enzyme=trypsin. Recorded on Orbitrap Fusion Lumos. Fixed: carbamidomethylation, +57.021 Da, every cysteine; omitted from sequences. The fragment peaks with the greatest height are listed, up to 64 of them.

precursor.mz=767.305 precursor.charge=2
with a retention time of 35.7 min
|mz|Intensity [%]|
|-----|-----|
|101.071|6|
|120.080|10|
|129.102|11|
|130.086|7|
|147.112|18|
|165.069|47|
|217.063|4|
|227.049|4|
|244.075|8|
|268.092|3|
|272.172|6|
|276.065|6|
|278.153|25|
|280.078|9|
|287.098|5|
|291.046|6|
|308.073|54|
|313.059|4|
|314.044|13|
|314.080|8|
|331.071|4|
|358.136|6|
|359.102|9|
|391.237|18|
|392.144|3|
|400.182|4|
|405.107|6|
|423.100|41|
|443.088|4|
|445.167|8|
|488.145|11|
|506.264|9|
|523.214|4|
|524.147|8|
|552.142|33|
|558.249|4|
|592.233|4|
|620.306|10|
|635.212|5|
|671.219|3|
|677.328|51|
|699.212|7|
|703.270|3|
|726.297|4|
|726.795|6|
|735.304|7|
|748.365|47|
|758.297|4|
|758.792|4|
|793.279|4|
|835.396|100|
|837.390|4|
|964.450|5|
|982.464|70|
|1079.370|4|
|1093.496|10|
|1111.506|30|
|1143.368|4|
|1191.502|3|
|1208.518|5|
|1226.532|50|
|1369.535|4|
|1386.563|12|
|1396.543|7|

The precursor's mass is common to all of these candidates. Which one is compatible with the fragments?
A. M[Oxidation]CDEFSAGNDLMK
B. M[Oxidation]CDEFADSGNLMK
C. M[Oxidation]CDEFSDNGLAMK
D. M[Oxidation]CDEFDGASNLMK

A; M[Oxidation]CDEFSAGNDLMK. The number of matched b and y ions is 17 for A, 13 for B, 12 for C and 13 for D.

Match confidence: confident, 99%
Fragment annotation: imm F = 120.080 | y1-H2O = 129.102 | y1-NH3 = 130.086 | y1 = 147.112 | b2-CH4SO = 244.075 | int. CD = 276.065 | y2 = 278.153 | a2 = 280.078 | int. GND = 287.098 | b2 = 308.073 | int. AGND = 358.136 | b3-CH4SO = 359.102 | y3 = 391.237 | int. DEF = 392.144 | int. GNDL = 400.182 | int. CDE = 405.107 | b3 = 423.100 | b4-CH4SO = 488.145 | y4 = 506.264 | a4 = 524.147 | b4 = 552.142 | y5 = 620.306 | b5-CH4SO = 635.212 | a5 = 671.219 | y6 = 677.328 | b5 = 699.212 | parent-CH4SO^2 = 735.304 | y7 = 748.365 | parent-H2O^2 = 758.297 | parent-NH3^2 = 758.792 | b7-CH4SO = 793.279 | y8 = 835.396 | y9-H2O = 964.450 | y9 = 982.464 | b10-CH4SO = 1079.370 | y10-H2O = 1093.496 | y10 = 1111.506 | b10 = 1143.368 | y11-H2O = 1208.518 | y11 = 1226.532 | y12-NH3 = 1369.535 | y12 = 1386.563